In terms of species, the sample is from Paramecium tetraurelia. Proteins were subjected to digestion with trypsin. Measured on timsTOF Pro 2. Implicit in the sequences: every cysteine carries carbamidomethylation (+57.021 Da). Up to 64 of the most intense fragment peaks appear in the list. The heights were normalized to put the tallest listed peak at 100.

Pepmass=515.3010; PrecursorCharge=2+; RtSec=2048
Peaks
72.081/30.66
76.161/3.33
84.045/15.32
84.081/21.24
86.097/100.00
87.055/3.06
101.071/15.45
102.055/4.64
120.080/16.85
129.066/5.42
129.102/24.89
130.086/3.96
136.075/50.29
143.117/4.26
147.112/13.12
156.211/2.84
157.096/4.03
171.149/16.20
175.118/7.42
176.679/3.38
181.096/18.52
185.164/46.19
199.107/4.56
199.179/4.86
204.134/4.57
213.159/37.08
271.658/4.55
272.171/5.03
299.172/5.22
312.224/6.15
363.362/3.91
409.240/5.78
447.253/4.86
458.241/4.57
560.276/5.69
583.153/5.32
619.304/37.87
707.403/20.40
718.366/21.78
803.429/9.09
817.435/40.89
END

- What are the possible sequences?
  LVVVGDGSVGK
How sure: 99%

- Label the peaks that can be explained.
  72.081 = immonium V, 84.081 = immonium K-NH3, 86.097 = immonium L/I, 129.102 = y1-H2O, 130.086 = y1-NH3, 147.112 = y1, 157.096 = internal VG, 185.164 = a2, 204.134 = y2, 213.159 = b2, 312.224 = b3, 447.253 = y5, 619.304 = y7, 718.366 = y8, 817.435 = y9

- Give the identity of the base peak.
  m/z 86.097, ion immonium L/I, the immonium ion of leucine or isoleucine.

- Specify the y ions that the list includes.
  y1, y2, y5, y7, y8 and y9.